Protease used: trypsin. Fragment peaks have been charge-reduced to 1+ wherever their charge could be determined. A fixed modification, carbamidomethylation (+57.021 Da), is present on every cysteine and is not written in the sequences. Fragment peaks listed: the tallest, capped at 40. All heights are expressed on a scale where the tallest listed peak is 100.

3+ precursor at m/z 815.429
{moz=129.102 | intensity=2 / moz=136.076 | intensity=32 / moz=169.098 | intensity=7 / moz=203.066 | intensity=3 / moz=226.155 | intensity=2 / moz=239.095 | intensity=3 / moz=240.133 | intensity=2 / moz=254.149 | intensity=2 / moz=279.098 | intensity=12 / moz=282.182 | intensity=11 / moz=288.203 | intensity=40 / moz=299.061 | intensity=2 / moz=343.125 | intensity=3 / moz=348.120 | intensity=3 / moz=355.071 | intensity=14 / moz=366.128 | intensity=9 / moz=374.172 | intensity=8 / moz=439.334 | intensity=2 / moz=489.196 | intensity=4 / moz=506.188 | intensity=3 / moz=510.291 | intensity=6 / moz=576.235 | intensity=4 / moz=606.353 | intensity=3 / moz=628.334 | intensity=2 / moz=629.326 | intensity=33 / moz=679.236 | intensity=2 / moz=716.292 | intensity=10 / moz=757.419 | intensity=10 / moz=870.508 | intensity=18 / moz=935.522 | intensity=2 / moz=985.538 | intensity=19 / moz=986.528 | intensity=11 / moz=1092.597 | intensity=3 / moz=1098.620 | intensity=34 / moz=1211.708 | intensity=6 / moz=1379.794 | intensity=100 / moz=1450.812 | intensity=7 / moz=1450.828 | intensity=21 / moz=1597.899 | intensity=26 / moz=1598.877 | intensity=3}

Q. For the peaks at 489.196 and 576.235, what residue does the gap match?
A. The observed gap, 87.039, agrees with the residue mass of serine (S), 87.032.

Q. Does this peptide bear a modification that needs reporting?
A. Yes. Modification list: cyclisation to pyroglutamate on the N-terminus.

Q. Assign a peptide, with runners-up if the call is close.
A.
- [Gln->pyro-Glu]-QVYDSGTIFAPAILDIKPEDLR (prob. 99%)

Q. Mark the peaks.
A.
imm Y	136.076
internal-AP	169.098
internal-DS	203.066
internal-KP	226.155
internal-APA	240.133
internal-YD	279.098
internal-PAI	282.182
y2	288.203
internal-YDS-18	348.120
internal-YDS	366.128
b3	374.172
b4	489.196
internal-PAILD	510.291
b5	576.235
y10^2	606.353
y5	629.326
b7-18	716.292
y6	757.419
y7	870.508
y8	985.538
y9	1098.620
y10	1211.708
y12	1379.794
y13	1450.828
y14	1597.899

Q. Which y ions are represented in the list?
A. y2, y5, y6, y7, y8, y9, y10, y12, y13 and y14.

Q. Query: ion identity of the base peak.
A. The peak at m/z 1379.794 belongs to y12, i.e. the last 12 residues (PAILDIKPEDLR), charge 1+.

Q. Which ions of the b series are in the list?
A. b3, b4 and b5.

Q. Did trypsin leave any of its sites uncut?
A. No missed sites.